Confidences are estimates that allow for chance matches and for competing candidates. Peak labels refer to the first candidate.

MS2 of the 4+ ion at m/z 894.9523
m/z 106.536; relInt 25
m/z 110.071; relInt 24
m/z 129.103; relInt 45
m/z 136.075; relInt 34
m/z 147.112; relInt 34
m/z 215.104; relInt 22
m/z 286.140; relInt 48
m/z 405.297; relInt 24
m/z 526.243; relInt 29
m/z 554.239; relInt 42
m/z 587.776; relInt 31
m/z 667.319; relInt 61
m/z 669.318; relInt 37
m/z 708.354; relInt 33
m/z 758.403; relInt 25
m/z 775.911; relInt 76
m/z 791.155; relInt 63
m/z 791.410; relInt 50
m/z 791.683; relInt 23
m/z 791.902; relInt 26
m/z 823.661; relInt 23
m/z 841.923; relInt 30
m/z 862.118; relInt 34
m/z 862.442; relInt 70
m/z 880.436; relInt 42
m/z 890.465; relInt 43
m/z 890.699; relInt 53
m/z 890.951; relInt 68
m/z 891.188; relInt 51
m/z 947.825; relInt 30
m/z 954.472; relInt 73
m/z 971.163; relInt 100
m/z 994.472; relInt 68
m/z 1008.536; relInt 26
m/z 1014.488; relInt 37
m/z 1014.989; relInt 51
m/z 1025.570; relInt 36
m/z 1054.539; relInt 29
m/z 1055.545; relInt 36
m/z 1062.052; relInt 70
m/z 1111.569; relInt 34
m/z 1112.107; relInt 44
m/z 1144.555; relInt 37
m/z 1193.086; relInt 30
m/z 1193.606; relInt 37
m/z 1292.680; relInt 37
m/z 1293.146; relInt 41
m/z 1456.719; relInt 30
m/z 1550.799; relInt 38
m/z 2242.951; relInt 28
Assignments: 147.112 is y1 +K, 1025.570 is y8, 1550.799 is y13, 775.911 is y13^2+, 954.472 is y16^2+ +EEV, 1062.052 is y18^2+ +SK, 708.354 is y18^3+, 1111.569 is y19^2+ +V, 1008.536 is y27^3+, 215.104 is b2 +DV, 286.140 is b3 +A, 554.239 is b5 +MH, 667.319 is b6 +I, 880.436 is b9 +AAA, 994.472 is b10 +N, 129.103 is y1-H2O, 587.776 is b12-H2O^2+, 669.318 is b13-H2O^2+, 890.951 is b17-H2O^2+, 526.243 is a5, 890.465 is precursor-H2O^4+, 890.699 is precursor-NH3^4+, 110.071 is imm(H), 136.075 is imm(Y)
Best candidate: DVAMHIAAANPTYVSKEEVPEAEVEHEKEILK
Certainty: 0.90
Theoretical neutral mass: 3575.7818 Da; Error: -0.5 ppm; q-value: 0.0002; From protein: Elongation factor Ts (tsf, A0A2A5TA19); Stretches of unproven order: D1-V2, M4-H5, P11-Y13, S15-K16, E17-V19, P20-V24, E25-L31

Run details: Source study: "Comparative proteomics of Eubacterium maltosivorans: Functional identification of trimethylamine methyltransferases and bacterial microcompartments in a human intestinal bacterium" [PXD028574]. The material is from Eubacterium maltosivorans. Sample conditions: material: cells; medium: basal medium with 2.5 g/L peptone and 2.5 g/L yeast extract; time: late exponential phase. The proteins underwent trypsin digestion. Note that the data were acquired on Orbitrap Exploris 480 with HCD fragmentation.